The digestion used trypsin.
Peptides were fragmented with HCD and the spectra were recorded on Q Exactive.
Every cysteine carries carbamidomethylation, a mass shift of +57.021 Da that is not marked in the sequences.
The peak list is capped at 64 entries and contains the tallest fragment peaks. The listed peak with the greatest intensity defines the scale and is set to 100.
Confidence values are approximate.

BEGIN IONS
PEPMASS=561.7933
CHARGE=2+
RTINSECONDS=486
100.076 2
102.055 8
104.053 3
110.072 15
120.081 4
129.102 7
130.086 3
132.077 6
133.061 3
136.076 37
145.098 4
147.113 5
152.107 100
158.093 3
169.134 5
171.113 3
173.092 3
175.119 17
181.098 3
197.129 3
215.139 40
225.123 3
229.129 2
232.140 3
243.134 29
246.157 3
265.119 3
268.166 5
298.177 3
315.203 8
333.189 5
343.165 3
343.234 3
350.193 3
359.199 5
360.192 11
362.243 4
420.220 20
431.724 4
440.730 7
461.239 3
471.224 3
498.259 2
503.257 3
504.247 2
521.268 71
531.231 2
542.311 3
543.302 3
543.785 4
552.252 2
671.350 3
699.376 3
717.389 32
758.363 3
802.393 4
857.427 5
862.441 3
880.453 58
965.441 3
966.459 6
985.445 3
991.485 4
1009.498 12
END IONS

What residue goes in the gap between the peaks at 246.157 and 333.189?
Difference 87.032, in line with serine (S) (residue mass 87.032).

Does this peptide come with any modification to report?
Yes; crotonylation on K4.

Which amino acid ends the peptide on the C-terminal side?
Arginine [R].

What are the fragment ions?
102.055 → immonium E
136.076 → immonium Y
158.093 → y_1-NH3
175.119 → y_1
215.139 → a_2
225.123 → b_2-H2O
229.129 → y_2-NH3
243.134 → b_2
246.157 → y_2
298.177 → internal K(cr)T
333.189 → y_3
350.193 → y_6-H2O++
359.199 → y_6++
360.192 → internal YK(cr)
420.220 → y_4
431.724 → y_7-H2O++
440.730 → y_7++
461.239 → internal YK(cr)T
503.257 → y_5-H2O
504.247 → y_5-NH3
521.268 → y_5
699.376 → y_6-H2O
717.389 → y_6
862.441 → y_7-H2O
880.453 → y_7
991.485 → y_8-H2O
1009.498 → y_8

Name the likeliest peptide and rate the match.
{"LEYK(cr)TSSAR": "99%"}